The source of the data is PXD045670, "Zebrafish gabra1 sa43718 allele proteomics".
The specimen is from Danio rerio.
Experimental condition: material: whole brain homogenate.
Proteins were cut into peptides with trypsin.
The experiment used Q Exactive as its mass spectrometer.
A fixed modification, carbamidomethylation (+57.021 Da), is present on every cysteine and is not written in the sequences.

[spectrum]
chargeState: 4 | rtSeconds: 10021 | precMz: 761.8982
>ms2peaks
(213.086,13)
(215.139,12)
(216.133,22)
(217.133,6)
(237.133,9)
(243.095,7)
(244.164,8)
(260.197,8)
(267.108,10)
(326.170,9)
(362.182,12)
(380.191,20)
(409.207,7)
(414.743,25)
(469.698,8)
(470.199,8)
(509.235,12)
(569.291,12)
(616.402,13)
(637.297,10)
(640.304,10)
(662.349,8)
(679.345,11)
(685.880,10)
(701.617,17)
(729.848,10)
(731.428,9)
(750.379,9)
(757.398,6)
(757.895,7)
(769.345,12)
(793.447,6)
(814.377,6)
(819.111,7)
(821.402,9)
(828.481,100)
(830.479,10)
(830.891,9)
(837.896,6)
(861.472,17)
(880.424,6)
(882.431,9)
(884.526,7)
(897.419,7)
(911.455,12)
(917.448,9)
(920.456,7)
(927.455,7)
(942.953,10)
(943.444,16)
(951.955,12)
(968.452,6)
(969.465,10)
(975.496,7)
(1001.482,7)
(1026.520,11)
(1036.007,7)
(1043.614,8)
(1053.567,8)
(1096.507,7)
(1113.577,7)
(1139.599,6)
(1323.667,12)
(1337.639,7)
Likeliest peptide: ELHEQLM[Oxidation]AQQVHVDLDVSKPDLTAALK (99%)
Molecular formula: C132H218N36O44S
Calculated mass: 3043.5648 Da
Mass error: -0.4 ppm
Bonds covered: 15 of 26
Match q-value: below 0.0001
Source protein: Glial fibrillary acidic protein (gfap, Q58EE9)
Taxon: Danio rerio
Fragment annotation: 213.086 PD internal; 215.139 a2; 216.133 SK internal; 237.133 VH internal; 260.197 y2; 267.108 HE internal; 326.170 PDL internal; 362.182 b3-H2O; 380.191 b3; 414.743 y8^2; 509.235 b4; 569.291 PDLTAA internal; 616.402 y6; 637.297 b5; 731.428 y7; 750.379 b6; 757.398 p-H2O^4; 828.481 y8; 837.896 b14^2; 861.472 y16^2; 897.419 b7; 942.953 b16-H2O^2; 943.444 b16-NH3^2; 951.955 b16^2; 968.452 b8; 1001.482 b17^2; 1036.007 b18-H2O^2; 1043.614 y10; 1096.507 b9; 1139.599 y21-NH3^2